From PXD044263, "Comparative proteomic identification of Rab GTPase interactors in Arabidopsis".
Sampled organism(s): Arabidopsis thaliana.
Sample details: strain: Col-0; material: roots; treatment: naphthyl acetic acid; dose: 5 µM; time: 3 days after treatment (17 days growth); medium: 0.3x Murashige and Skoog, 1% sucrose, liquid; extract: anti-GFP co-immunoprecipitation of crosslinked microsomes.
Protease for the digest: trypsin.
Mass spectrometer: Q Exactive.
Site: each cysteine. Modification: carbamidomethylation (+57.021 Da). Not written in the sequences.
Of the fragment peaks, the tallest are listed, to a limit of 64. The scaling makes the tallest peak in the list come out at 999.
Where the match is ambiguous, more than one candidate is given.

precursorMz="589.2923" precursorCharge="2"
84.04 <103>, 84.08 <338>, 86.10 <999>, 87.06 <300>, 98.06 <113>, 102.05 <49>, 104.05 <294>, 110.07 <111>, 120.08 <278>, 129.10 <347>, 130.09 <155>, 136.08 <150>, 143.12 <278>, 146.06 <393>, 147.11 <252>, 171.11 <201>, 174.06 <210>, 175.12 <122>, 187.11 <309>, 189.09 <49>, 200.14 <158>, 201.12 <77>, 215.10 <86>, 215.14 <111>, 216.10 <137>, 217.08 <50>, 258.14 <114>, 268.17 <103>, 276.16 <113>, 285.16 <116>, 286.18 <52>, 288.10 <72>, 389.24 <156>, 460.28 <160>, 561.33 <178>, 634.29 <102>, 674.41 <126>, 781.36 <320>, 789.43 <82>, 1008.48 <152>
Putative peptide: [+42.0106]-MNTDITALEK
Probability correct: 99%
Elemental formula: C49H84N12O19S
Monoisotopic mass: 1176.5696 Da
Bond coverage: 9 of 9
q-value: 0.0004
Neutral mass: 1176.570 Da
Order not fixed by the main ion series: none
Peak identities: 86.10 L/I immonium, 146.06 a1, 129.10 y1-H2O, 84.08 K-NH3 immonium, 87.06 N immonium, 104.05 M immonium, 147.11 y1, 174.06 b1, 561.33 y5, 460.28 y4, 389.24 y3, 130.09 y1-NH3, 216.10 internal NT, 674.41 y6, 258.14 y2-H2O, 276.16 y2, 215.14 internal IT, 268.17 internal ITA-H2O, 84.04 E-H2O immonium, 789.43 y7, 288.10 b2, 286.18 internal ITA, 217.08 internal TD, 189.09 internal TD-CO, 102.05 E immonium